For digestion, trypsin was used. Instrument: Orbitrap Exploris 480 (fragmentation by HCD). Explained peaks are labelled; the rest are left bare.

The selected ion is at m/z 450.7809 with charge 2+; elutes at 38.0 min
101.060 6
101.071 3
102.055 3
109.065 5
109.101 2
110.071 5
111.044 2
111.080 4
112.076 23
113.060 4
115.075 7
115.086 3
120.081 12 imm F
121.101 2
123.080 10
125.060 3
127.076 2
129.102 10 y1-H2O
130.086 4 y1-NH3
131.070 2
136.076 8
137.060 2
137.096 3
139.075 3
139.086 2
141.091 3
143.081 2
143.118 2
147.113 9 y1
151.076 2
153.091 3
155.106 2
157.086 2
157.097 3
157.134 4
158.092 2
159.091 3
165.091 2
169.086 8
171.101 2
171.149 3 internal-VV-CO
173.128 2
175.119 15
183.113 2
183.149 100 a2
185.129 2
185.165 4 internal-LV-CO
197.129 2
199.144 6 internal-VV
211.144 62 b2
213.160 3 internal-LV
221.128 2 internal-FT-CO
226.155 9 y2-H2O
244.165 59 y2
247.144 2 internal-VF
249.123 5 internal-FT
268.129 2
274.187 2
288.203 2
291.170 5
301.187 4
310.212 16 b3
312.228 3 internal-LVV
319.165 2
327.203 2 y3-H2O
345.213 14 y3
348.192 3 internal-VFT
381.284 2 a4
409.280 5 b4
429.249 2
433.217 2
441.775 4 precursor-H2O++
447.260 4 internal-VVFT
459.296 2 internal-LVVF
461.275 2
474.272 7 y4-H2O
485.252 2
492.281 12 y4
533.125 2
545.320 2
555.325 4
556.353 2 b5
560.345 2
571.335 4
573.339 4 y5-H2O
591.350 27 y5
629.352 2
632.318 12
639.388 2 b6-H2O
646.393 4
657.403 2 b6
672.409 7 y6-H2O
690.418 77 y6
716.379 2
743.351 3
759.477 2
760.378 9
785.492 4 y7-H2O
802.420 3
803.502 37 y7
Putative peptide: PLVVFTPK 99%
Calculated mass: 899.5480 Da | Precursor mass error: -0.9 ppm | Explained intensity: 68% | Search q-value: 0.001 | Source protein: Multifunctional 2-oxoglutarate metabolism enzyme (kgd, A0AA37FC62) | Location: 1092-1099 | Organism: Streptomyces albidoflavus | Observed mass: 899.547 Da